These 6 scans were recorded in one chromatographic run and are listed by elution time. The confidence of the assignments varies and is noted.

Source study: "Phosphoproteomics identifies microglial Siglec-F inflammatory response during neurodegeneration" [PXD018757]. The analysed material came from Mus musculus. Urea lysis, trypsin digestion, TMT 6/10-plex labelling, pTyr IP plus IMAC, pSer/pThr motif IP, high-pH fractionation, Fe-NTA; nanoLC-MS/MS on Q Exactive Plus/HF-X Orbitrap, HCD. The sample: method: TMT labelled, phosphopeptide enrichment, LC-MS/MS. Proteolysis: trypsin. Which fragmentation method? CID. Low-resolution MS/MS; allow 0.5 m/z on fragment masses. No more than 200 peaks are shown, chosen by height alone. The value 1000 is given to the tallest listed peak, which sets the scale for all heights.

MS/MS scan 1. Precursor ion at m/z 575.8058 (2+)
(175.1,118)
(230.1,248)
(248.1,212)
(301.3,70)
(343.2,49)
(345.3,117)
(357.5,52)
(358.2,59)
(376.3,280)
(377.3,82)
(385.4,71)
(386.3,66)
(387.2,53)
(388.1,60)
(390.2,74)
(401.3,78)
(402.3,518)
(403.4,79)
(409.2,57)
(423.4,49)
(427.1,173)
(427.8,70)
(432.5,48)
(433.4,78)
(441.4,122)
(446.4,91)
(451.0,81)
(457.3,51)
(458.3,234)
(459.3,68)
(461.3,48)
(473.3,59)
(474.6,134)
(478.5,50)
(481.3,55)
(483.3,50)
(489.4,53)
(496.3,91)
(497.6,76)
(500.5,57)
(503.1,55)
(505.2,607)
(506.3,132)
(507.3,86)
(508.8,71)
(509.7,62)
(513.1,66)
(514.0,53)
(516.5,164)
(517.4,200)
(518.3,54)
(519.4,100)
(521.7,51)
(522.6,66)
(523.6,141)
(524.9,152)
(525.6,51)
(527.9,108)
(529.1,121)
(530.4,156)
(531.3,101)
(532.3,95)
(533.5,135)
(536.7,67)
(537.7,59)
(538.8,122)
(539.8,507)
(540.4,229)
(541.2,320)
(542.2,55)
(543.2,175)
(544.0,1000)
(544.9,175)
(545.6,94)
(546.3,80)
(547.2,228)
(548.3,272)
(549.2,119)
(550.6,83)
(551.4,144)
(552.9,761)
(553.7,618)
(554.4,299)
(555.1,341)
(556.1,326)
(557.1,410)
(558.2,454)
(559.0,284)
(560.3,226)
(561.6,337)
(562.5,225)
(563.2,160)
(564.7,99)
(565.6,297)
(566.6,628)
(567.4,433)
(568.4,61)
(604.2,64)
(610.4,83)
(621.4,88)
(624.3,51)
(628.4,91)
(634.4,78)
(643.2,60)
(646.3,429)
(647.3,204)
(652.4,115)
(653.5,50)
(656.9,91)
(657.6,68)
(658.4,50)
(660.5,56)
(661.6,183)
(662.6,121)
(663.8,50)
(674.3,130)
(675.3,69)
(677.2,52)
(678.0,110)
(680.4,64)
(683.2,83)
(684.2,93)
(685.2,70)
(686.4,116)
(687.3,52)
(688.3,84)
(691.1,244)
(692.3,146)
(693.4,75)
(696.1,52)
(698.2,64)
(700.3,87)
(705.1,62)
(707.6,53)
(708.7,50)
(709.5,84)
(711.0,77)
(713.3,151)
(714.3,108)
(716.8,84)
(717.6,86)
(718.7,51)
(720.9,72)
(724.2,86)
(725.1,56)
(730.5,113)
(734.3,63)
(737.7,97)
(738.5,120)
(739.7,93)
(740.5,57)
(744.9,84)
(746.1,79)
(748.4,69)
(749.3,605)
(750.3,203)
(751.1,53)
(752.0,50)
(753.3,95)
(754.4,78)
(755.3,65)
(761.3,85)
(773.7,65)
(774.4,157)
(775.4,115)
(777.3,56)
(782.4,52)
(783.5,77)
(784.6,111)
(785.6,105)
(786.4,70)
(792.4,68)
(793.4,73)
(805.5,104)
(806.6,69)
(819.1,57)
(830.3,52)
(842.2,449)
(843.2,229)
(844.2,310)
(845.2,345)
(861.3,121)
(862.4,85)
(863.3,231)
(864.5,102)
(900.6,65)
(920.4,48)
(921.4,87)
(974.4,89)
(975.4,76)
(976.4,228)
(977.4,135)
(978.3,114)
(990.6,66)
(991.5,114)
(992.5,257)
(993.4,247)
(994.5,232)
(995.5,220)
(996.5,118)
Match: [TMT6plex]-DLSTQAMR [0.70]; [TMT6plex]-C[Carbamidomethyl]DVTSALR [0.10]
The evidence is split between these peptides.
Ion assignments under the best match: y1 +R = 175.1 | y4 +QAM = 505.2 | b1 +[TMT6plex]-D = 345.3 | b2 +L = 458.3 | b4 +ST = 646.3 | b5 +Q = 774.4 | b7 +AM = 976.4 | a3 = 517.4 | prec-H2O++ = 566.6 | b2 13C = 459.3 | y4 13C = 506.3 | b4 13C = 647.3 | b7 13C = 977.4

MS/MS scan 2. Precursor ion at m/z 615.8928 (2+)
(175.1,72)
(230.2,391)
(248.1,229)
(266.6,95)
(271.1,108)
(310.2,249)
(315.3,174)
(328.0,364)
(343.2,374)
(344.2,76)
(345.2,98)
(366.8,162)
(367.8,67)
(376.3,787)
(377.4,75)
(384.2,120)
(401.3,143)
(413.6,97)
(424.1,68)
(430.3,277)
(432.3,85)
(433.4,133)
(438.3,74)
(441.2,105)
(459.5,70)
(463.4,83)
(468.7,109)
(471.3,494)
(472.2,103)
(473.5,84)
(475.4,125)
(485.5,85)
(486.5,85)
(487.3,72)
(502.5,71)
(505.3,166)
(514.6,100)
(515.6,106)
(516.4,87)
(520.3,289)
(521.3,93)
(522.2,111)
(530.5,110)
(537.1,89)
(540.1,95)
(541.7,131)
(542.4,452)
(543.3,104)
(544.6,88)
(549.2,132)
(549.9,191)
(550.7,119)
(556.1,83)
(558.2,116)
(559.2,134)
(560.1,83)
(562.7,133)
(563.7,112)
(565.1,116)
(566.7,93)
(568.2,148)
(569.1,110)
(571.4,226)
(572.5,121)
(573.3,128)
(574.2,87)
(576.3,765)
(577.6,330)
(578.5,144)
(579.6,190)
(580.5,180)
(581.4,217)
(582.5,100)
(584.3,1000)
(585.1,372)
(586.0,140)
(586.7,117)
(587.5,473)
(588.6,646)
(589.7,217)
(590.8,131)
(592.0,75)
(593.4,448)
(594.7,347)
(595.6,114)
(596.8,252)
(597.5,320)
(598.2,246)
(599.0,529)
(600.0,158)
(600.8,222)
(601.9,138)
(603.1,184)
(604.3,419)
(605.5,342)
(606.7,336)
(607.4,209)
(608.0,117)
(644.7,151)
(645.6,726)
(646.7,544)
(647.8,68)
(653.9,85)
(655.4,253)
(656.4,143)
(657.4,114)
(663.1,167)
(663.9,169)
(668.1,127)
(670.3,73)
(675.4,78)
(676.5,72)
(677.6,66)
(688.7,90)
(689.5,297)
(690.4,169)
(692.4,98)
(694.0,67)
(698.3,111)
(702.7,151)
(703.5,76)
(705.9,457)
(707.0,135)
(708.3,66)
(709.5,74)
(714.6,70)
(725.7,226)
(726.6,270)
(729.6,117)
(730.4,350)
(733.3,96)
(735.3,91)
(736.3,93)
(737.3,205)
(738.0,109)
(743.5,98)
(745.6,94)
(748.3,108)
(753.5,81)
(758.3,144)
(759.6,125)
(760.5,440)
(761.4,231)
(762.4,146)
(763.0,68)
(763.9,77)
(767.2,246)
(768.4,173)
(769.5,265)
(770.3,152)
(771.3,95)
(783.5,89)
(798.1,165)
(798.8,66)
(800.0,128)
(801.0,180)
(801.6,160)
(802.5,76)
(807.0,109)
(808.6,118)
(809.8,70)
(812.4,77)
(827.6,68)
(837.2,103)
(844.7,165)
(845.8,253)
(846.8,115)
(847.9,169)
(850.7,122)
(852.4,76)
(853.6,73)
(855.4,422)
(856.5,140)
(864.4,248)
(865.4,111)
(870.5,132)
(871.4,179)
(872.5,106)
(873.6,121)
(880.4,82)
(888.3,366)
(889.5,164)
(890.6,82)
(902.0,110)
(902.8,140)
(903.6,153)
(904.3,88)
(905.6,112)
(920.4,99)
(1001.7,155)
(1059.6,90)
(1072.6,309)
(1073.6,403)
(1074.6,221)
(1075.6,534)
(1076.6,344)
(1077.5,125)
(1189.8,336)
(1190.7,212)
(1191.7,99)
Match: [TMT6plex]-LQAIAEK[TMT6plex] [0.90]
Error: -3.1 ppm
Intensity explained: 17%
Backbone bonds with an ion: 6 of 6
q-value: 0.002
Ion assignments: y1 +K[TMT6plex] = 376.3 | y2 +E = 505.3 | y3 +A = 576.3 | y4 +I = 689.5 | y5 +A = 760.5 | y6 +Q = 888.3 | b1 +[TMT6plex]-L = 343.2 | b2 +Q = 471.3 | b3 +A = 542.4 | b4 +I = 655.4 | b6 +AE = 855.4 | b5-NH3 = 709.5 | a1 = 315.3 | y1 13C = 377.4 | b2 13C = 472.2 | b3 13C = 543.3 | b4 13C = 656.4 | y4 13C = 690.4 | y5 13C = 761.4 | b6 13C = 856.5 | y6 13C = 889.5

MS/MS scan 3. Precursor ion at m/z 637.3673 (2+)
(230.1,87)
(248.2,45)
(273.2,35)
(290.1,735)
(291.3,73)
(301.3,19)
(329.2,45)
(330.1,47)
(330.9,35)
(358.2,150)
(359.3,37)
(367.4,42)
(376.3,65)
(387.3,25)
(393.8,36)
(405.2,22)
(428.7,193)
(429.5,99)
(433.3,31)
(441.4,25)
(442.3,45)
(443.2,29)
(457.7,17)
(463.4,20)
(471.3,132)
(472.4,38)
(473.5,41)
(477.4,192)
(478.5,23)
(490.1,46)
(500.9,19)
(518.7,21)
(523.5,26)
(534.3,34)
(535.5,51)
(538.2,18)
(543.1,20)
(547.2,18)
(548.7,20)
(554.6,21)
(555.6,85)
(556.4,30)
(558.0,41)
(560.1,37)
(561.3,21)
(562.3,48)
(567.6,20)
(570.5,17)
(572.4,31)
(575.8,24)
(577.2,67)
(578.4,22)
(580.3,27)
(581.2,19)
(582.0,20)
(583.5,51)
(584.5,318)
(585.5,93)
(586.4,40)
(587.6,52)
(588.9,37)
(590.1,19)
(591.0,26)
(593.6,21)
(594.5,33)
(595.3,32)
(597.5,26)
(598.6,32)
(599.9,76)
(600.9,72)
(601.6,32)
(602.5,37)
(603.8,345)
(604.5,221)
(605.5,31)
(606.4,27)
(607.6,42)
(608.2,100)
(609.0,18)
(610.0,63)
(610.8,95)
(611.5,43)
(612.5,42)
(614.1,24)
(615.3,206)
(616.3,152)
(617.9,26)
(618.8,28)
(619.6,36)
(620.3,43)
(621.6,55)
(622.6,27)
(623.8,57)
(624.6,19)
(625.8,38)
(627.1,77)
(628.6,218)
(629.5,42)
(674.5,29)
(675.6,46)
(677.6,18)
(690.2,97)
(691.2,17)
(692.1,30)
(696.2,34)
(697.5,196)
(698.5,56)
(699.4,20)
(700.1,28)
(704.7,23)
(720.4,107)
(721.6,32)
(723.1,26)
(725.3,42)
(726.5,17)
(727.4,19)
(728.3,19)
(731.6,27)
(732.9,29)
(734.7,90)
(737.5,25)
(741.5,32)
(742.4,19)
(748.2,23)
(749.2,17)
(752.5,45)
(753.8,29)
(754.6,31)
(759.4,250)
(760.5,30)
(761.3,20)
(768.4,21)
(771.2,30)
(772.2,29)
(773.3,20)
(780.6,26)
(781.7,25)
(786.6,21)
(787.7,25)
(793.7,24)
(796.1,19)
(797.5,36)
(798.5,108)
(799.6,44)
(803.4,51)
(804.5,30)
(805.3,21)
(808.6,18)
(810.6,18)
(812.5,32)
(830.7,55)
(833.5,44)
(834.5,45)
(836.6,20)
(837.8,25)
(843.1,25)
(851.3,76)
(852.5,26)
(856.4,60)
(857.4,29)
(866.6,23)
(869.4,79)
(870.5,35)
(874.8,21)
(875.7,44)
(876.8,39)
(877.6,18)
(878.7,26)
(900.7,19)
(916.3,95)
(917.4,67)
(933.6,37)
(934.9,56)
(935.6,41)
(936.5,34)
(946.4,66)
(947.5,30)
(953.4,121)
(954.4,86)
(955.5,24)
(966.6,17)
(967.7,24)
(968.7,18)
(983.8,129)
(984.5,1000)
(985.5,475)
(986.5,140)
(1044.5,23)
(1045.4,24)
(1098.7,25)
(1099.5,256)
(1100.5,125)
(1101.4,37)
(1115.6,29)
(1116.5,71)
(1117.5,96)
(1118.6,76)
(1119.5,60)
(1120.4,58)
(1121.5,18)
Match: [TMT6plex]-QLLLTADDR [0.95]
Error: -3.1 ppm
Intensity explained: 34%
Backbone bonds with an ion: 7 of 8
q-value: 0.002
Ion assignments: y2 +DR = 290.1 | y5 +TAD = 577.2 | y6 +L = 690.2 | y7 +L = 803.4 | b1 +[TMT6plex]-Q = 358.2 | b2 +L = 471.3 | b3 +L = 584.5 | b4 +L = 697.5 | b5 +T = 798.5 | b7 +AD = 984.5 | b8 +D = 1099.5 | prec-H2O++ = 628.6 | b1 13C = 359.3 | b2 13C = 472.4 | y5 13C = 578.4 | b3 13C = 585.5 | y6 13C = 691.2 | b4 13C = 698.5 | b5 13C = 799.6 | y7 13C = 804.5 | b7 13C = 985.5 | b8 13C = 1100.5

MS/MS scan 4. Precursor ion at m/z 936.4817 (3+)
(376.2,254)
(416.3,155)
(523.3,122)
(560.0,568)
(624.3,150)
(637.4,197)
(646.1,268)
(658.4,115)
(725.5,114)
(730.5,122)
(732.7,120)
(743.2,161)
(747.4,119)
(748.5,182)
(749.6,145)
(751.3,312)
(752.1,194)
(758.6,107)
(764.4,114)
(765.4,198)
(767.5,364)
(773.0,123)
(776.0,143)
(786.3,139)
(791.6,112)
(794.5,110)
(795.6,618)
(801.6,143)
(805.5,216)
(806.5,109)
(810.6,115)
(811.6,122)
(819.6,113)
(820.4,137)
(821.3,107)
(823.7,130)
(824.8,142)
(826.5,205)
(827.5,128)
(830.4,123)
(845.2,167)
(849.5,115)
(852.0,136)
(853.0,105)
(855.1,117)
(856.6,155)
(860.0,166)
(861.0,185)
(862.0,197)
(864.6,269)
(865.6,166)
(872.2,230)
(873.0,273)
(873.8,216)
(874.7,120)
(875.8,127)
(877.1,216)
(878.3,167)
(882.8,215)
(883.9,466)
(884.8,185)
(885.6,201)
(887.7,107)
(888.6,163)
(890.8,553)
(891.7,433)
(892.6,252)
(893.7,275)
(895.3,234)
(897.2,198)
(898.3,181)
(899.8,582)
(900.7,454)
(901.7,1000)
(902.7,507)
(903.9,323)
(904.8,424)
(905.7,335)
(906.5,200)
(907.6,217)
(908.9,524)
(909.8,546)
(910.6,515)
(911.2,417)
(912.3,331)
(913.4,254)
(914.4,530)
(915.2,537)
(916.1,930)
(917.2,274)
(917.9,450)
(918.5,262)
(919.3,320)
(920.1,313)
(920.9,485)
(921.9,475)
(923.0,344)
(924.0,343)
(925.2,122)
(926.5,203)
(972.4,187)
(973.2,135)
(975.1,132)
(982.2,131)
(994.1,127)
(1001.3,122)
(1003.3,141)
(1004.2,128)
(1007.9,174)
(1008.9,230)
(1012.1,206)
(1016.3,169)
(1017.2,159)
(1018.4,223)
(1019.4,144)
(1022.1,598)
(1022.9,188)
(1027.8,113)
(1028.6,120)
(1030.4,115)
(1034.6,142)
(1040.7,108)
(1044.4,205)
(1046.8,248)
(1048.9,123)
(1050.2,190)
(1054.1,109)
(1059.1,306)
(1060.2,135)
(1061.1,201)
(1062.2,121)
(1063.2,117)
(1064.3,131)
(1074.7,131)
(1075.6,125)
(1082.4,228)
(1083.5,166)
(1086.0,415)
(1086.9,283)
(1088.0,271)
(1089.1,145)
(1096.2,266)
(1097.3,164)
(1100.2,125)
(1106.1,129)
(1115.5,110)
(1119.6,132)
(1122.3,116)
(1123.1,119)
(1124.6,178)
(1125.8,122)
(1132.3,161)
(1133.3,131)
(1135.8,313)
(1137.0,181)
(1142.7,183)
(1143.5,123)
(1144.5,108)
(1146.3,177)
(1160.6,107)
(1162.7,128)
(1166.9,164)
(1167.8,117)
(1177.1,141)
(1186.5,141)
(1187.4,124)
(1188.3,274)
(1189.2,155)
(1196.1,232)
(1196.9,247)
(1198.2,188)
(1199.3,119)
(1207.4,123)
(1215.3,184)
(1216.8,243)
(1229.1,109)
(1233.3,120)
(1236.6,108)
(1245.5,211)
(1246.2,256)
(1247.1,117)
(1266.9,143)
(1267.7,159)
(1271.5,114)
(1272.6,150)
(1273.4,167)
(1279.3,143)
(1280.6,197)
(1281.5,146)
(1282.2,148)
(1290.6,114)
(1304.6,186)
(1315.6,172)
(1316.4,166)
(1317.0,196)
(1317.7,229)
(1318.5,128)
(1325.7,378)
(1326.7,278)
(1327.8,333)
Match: [TMT6plex]-ADETK[TMT6plex]DEQFEEYVQNFK[TMT6plex] [0.85]
Error: -1.3 ppm
Intensity explained: 9%
Backbone bonds with an ion: 9 of 16
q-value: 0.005
Ion assignments: y1 +K[TMT6plex] = 376.2 | y2 +F = 523.3 | y3 +N = 637.4 | y4 +Q = 765.4 | y5 +V = 864.6 | y14++ = 1132.3 | b2 +[TMT6plex]-AD = 416.3 | b6++ = 560.0 | b11++ = 890.8 | b13++ +YV = 1022.1 | b14++ +Q = 1086.0 | b16++ +NF = 1216.8 | y5 13C = 865.6

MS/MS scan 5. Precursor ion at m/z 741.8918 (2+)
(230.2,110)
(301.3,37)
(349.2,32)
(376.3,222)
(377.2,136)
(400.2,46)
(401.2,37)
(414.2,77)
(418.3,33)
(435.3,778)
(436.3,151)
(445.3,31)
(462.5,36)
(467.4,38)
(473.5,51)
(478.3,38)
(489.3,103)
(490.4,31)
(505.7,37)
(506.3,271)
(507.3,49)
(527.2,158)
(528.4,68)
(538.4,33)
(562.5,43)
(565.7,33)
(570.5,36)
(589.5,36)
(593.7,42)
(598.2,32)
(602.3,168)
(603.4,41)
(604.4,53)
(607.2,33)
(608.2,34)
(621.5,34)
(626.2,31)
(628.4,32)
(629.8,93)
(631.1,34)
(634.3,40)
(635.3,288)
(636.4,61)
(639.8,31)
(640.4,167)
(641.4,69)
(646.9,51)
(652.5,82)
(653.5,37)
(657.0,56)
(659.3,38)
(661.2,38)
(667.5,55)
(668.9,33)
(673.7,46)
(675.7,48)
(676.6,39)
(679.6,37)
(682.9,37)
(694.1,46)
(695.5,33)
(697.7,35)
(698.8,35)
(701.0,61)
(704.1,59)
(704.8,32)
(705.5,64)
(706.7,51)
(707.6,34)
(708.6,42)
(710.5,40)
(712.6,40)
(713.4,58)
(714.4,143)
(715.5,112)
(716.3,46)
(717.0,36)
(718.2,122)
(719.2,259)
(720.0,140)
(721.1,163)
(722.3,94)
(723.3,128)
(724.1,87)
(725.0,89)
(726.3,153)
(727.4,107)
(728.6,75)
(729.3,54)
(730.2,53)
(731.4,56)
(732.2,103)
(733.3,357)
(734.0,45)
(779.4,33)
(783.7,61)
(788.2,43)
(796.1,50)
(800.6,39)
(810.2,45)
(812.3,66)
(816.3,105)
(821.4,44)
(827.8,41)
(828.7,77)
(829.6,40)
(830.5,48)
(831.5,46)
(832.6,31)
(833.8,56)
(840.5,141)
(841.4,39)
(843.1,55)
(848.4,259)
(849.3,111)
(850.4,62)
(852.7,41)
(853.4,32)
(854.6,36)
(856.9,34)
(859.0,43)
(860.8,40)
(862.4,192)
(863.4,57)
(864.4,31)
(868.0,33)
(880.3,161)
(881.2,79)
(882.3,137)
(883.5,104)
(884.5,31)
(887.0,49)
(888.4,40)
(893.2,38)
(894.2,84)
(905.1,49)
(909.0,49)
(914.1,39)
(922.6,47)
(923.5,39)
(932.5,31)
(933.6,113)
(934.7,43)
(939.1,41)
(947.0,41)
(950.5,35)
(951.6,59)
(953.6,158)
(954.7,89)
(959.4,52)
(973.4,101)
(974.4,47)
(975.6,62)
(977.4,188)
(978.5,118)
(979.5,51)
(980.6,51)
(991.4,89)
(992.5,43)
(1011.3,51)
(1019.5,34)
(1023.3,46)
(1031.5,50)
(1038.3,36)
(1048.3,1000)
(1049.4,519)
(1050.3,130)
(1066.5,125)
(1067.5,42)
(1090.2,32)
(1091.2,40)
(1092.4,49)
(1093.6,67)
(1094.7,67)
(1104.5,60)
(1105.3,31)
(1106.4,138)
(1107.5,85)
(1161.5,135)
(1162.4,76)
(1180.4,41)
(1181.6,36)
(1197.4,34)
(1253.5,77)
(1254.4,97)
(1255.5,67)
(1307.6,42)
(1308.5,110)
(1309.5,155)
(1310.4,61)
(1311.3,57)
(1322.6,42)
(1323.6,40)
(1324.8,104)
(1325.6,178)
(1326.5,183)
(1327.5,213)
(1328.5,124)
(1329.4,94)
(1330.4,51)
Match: [TMT6plex]-FEELNADLFR [0.95]
Error: -1.8 ppm
Intensity explained: 32%
Backbone bonds with an ion: 8 of 9
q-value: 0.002
Ion assignments: y3 +LFR = 435.3 | y7 = 848.4 | y8 +E = 977.4 | y9 +E = 1106.4 | b2 +[TMT6plex]-FE = 506.3 | b3 +E = 635.3 | b5 +LN = 862.4 | b6 +A = 933.6 | b7 +D = 1048.3 | b8 +L = 1161.5 | b9 +F = 1308.5 | b7-NH3 = 1031.5 | a2 = 478.3 | y8++ or b2-NH3 = 489.3 | prec-H2O++ = 733.3 | y3 13C = 436.3 | b2 13C = 507.3 | b3 13C = 636.4 | y7 13C = 849.3 | b5 13C = 863.4 | b6 13C = 934.7 | y8 13C = 978.5 | b7 13C = 1049.4 | y9 13C = 1107.5 | b8 13C = 1162.4

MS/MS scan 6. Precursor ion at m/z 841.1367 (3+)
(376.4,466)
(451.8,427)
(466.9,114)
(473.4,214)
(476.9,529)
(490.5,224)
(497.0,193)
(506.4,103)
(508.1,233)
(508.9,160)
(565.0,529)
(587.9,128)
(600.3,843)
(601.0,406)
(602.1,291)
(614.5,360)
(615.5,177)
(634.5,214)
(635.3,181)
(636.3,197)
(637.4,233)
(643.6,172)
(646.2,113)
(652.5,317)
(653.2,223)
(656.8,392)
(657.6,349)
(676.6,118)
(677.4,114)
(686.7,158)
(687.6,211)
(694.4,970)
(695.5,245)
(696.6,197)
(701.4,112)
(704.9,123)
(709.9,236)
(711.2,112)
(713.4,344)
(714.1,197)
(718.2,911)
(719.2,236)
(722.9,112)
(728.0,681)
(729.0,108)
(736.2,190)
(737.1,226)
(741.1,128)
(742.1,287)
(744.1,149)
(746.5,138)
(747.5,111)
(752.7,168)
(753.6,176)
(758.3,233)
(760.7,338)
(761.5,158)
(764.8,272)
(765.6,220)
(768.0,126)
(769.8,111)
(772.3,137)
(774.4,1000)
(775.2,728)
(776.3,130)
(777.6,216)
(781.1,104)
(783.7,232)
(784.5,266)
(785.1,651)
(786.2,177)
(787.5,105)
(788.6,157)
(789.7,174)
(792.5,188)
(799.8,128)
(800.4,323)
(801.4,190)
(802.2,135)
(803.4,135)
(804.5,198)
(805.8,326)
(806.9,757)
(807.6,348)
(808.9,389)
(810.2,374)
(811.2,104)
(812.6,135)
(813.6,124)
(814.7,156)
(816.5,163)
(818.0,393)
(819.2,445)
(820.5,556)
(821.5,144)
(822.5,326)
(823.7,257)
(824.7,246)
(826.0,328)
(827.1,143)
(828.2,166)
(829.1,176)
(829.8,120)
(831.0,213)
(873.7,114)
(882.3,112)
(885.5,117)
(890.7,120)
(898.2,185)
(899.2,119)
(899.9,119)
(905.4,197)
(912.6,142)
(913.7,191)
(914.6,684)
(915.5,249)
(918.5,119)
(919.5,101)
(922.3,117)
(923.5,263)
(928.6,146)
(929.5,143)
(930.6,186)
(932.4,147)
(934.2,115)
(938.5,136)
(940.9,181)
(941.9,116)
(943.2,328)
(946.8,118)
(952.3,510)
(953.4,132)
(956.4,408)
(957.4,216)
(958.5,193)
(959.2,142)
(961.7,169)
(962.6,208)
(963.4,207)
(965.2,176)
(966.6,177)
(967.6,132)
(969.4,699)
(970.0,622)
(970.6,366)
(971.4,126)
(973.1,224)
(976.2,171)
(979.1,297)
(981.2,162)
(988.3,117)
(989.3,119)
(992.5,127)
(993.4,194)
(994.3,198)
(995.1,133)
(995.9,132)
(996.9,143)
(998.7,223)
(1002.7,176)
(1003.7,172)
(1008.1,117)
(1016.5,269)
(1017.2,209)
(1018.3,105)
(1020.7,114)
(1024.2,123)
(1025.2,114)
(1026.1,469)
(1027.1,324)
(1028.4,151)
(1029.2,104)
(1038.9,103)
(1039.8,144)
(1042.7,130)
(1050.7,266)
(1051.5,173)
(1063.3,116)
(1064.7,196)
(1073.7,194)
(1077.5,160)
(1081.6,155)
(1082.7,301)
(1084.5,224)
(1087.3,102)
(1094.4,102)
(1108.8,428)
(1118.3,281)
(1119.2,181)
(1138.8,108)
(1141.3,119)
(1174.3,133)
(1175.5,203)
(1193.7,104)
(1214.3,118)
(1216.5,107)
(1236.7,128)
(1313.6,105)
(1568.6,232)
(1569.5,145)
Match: [TMT6plex]-LTAVSVGVQGSGWGWLGFNK[TMT6plex] [0.98]
Error: -0.5 ppm
Intensity explained: 13%
Backbone bonds with an ion: 13 of 19
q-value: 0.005
Ion assignments: y1 +K[TMT6plex] = 376.4 | y2 +N = 490.5 | y3 +F = 637.4 | y4 +G = 694.4 | y5 +L = 807.6 | y6 +W = 993.4 | y7 +G = 1050.7 | y8 +W = 1236.7 | y18++ = 1039.8 | b4 = 614.5 | b5 +S = 701.4 | b6 +V = 800.4 | b9 +GVQ = 1084.5 | b12++ +GSG = 643.6 | b16++ = 914.6 | b17++ +G = 943.2 | b19++ +FN = 1073.7 | b4 13C = 615.5 | y4 13C = 695.5 | b6 13C = 801.4 | y7 13C = 1051.5